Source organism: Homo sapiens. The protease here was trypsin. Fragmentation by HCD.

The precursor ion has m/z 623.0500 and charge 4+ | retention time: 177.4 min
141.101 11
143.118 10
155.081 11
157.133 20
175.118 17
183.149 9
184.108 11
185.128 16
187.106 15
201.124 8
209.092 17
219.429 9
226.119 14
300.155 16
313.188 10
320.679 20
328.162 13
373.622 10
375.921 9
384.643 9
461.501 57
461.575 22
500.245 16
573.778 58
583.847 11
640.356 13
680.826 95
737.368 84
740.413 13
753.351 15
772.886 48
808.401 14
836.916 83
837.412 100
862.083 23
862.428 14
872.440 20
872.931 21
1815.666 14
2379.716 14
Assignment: ALQSGQC[+57.0215]AGAALDVFTEEPPRDR as its M+1 isotope (0.45) / ALQSGQ[+0.9840]C[+57.0215]AGAALDVFTEEPPRDR (0.40) / another sequence or form (0.15)
Deamidation and a 13C precursor both add about 1 Da.
Source protein: D-3-phosphoglycerate dehydrogenase (PHGDH, O43175)
Residues: 248-270
Precursor neutral mass: 2488.171 Da (M+1 peak)
Explained peaks (top candidate): y1 at 175.12 | y5 at 640.36 | y5²⁺ at 320.68 | y8²⁺ at 500.25 | y9²⁺ at 573.78 | y11²⁺ at 680.83 | y12²⁺ at 737.37 | y13²⁺ at 772.89 | y14²⁺ at 808.40 | y15²⁺ at 836.92 | y16²⁺ at 872.44 | b2 at 185.13 | b3 at 313.19 | a2 at 157.13 | int. ALD at 300.16 | y15²⁺ iso1 at 837.41